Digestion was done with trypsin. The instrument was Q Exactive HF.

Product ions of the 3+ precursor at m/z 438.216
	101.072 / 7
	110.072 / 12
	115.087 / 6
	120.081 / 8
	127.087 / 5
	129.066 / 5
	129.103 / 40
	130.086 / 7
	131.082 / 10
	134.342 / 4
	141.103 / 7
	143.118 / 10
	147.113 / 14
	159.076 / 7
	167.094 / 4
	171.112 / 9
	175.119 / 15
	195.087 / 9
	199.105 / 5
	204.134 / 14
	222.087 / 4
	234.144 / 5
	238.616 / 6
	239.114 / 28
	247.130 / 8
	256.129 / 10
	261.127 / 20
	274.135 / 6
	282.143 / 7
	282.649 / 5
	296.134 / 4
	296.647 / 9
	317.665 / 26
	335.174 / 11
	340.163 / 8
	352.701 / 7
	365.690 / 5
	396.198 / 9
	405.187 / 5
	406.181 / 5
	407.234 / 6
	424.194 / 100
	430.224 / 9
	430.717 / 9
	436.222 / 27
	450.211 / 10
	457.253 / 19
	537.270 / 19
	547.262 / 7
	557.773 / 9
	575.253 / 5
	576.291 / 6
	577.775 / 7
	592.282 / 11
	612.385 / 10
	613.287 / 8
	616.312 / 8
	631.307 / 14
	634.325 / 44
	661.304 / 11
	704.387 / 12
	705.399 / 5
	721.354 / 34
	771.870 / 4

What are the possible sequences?
1. THGQPASPTTMGK (99%)

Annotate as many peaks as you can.
immonium Q	101.072
immonium H	110.072
y1-18	129.103
y1-17	130.086
int. AS-28	131.082
y1	147.113
int. AS	159.076
int. HG-28	167.094
int. HG	195.087
y2	204.134
b2	239.114
int. PAS	256.129
b5(2+)	261.127
b3	296.134
b6(2+)	296.647
y6(2+)	317.665
y3	335.174
b7(2+)	340.163
a4	396.198
b4-18	406.181
b4	424.194
y4	436.222
y5	537.270
b6-17	575.253
b6	592.282
y6-18	616.312
y6	634.325
b7-18	661.304
y7	721.354